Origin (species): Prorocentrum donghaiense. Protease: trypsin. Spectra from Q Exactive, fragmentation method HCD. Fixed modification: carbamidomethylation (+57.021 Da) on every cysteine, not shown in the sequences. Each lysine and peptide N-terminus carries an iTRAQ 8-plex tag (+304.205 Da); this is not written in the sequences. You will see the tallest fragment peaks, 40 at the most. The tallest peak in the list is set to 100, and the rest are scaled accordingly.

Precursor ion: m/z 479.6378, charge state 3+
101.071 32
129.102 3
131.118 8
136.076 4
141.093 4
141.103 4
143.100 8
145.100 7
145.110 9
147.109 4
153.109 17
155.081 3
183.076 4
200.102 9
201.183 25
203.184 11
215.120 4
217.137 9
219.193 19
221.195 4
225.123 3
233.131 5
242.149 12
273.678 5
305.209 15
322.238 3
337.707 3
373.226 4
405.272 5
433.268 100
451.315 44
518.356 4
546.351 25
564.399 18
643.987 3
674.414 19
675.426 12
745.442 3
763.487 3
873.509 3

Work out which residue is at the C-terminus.
It is lysine (K).

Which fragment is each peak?
101.071 imm. Q, 200.102 internal-QA, 242.149 internal-LQ, 305.209 cleaved tag, 405.272 a1, 433.268 b1, 451.315 y1, 518.356 a2, 546.351 b2, 564.399 y2, 674.414 b3, 675.426 y3-NH3, 745.442 b4, 763.487 y4, 873.509 b5

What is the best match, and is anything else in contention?
1. QLQAQLK, probability 0.99

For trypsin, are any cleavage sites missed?
The peptide contains none.

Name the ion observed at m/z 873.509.
For m/z 873.509, the assignment is b5: the first 5 residues (QLQAQ), charge 1+.

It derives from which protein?
Nascent polypeptide-associated complex subunit beta (PCOR1329_LOCUS74879, A0ABN9XA52, Prorocentrum cordatum), residues 57 to 63.

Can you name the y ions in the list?
y1, y2 and y4.